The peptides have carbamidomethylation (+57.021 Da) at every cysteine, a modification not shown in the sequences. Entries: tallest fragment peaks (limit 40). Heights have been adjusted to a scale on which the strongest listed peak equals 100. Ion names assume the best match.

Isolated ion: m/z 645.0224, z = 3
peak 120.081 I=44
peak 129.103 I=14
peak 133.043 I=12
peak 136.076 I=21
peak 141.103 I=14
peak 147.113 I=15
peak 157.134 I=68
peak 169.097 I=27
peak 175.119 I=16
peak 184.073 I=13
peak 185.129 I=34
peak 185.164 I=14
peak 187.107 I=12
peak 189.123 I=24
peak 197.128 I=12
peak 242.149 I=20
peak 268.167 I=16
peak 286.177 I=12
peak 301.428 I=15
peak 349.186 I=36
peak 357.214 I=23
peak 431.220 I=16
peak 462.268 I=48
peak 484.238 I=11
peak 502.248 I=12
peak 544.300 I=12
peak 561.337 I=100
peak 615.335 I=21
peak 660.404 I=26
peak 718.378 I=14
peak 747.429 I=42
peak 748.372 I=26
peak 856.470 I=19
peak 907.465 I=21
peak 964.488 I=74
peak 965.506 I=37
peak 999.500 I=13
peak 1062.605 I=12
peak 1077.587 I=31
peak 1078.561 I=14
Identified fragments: [(175.119, "y1 +R"), (349.186, "y3 +SS"), (462.268, "y4 +I"), (561.337, "y5 +V"), (660.404, "y6 +V"), (747.429, "y7 +S"), (907.465, "y8 +C"), (964.488, "y9 +G"), (1077.587, "y10 +L"), (185.129, "b2 +AI"), (286.177, "b3 +T"), (502.248, "b5 +SE"), (615.335, "b6 +L"), (856.470, "b8 +LQ"), (268.167, "b3-18"), (484.238, "b5-18"), (157.134, "a2"), (169.097, "SV-18 internal"), (187.107, "SV internal"), (242.149, "LQ internal"), (133.043, "immonium C(cam)")]
Shortlist:
* AITSELLQLGCSVVISSR (prob. 90%)
Modifications: only the fixed ones | Monoisotopic mass: 1932.0350 Da | Error: +5.4 ppm | Protein: Peroxisomal trans-2-enoyl-CoA reductase (pecr, Q567C7) | Species: Danio rerio | Measured neutral mass: 1932.045 Da | Residues the ladder does not order: A1-I2, S4-E5, L7-Q8

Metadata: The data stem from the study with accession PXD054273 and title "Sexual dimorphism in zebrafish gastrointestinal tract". Sample origin: Danio rerio. The protein sample was treated with trypsin for digestion. MS instrument: Q Exactive HF | fragmentation: HCD.